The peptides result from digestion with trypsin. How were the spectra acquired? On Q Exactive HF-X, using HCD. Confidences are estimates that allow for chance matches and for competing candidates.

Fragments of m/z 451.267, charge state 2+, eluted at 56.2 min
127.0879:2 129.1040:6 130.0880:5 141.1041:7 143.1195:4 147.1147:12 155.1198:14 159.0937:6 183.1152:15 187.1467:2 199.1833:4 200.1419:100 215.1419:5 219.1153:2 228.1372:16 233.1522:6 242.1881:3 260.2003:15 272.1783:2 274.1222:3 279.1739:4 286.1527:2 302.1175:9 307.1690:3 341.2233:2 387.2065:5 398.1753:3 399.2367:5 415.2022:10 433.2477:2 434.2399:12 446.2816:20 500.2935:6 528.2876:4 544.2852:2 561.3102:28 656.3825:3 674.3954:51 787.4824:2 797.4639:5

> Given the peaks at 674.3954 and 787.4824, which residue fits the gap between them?
Gap: 113.0870 | Match: leucine or isoleucine (L/I) | Residue mass: 113.0841

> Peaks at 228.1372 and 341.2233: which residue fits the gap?
The residue matching the gap of 113.0861 is leucine or isoleucine (L/I), residue mass 113.0841.

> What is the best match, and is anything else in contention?
NILN(+0.98)WLK, high

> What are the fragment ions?
| m/z | ion |
|---|---|
| 147.1147 | y1 |
| 260.2003 | y2 |
| 446.2816 | y3 |
| 561.3102 | y4 |
| 674.3954 | y5 |
| 787.4824 | y6 |
| 228.1372 | b2 |
| 341.2233 | b3 |
| 129.1040 | y1-H2O |
| 130.0880 | y1-NH3 |
| 242.1881 | y2-H2O |
| 544.2852 | y4-NH3 |
| 200.1419 | a2 |
| 274.1222 | internal N(+0.98)W-CO |
| 302.1175 | internal N(+0.98)W |
| 415.2022 | internal LN(+0.98)W |
| 528.2876 | internal ILN(+0.98)W |
| 159.0937 | imm. W |

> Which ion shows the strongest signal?
m/z 200.1419 is due to a2, that is, the first 2 residues (NI), charge 1+, minus CO.